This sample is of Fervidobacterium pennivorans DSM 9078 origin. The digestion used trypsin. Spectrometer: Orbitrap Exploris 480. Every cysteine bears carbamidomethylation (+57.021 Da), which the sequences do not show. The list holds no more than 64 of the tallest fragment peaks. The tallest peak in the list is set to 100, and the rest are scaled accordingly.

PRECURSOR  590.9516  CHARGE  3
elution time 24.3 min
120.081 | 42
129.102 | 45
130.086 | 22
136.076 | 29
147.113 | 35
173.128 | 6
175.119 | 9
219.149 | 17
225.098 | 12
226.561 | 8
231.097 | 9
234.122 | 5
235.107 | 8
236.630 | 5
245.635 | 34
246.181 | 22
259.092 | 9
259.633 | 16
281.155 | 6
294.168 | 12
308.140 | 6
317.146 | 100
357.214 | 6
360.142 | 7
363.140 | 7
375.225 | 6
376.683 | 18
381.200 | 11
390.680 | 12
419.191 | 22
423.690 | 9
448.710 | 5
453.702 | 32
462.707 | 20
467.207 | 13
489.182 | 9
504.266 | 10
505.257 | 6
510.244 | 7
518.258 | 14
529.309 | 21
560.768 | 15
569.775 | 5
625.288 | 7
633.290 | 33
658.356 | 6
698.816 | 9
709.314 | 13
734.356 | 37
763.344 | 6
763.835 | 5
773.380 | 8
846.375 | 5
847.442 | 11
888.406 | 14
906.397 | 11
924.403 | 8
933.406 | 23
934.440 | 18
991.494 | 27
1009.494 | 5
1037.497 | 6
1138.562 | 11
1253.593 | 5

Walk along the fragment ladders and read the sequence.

Precursor at m/z 590.9516 and 3+, hence neutral mass 1769.833 Da.

y series | from C-terminus | start H2O + H+ (19.018):
y1 147.113: +128.095 = K
y2 246.181: +99.068 = V
y3 375.225: +129.044 = E
y4 504.266: +129.041 = E
y6 734.356: +230.090 = a gap (could be E + T, or M + V, in either order)
y7 847.442: +113.086 = L/I
y9 991.494: +144.052 = a gap (could be G + S, in either order)
y10 1138.562: +147.068 = F
y11 1253.593: +115.031 = D
Gap from the last y ion to MH+: 517.25 = a gap (residues unknown)

Beginning at a proton (1.007), read the b ions from the N-terminus:
b2 294.168: +293.161 = a gap (could be H + R, in either order)
b3 381.200: +87.032 = S
b4 518.258: +137.058 = H
b5 633.290: +115.032 = D
b? 924.403: +291.113 = a gap (could be Q + Y, in either order)
b? 1037.497: +113.094 = L/I

Together the steps give <293.161>SHDF<144.052>L<230.090>EEVK, with each open stretch written as its mass. Each L may be isoleucine.

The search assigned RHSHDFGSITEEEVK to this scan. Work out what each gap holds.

293.161: RH, 293.160 by calculation
144.052: GS, 144.053 by calculation
230.090: TE, 230.090 by calculation
The peptide's calculated mass is 1769.833 Da.

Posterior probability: 99%
Fragment matches: 147.113 is y_1, 246.181 is y_2, 375.225 is y_3, 504.266 is y_4, 734.356 is y_6, 847.442 is y_7, 991.494 is y_9, 1138.562 is y_10, 1253.593 is y_11, 294.168 is b_2, 381.200 is b_3, 518.258 is b_4, 259.633 is b_4++, 633.290 is b_5, 317.146 is b_5++, 390.680 is b_6++, 419.191 is b_7++, 924.403 is b_8, 462.707 is b_8++, 1037.497 is b_9, 569.775 is b_10++, 698.816 is b_12++, 763.344 is b_13++, 129.102 is y_1-H2O, 130.086 is y_1-NH3, 357.214 is y_3-H2O, 308.140 is b_5-H2O++, 906.397 is b_8-H2O, 453.702 is b_8-H2O++, 510.244 is b_9-H2O++, 560.768 is b_10-H2O++, 625.288 is b_11-H2O++, 1009.494 is a_9, 225.098 is int(HS), 231.097 is int(TE), 259.092 is int(EE), 360.142 is int(TEE), 489.182 is int(TEEE), 120.081 is immonium F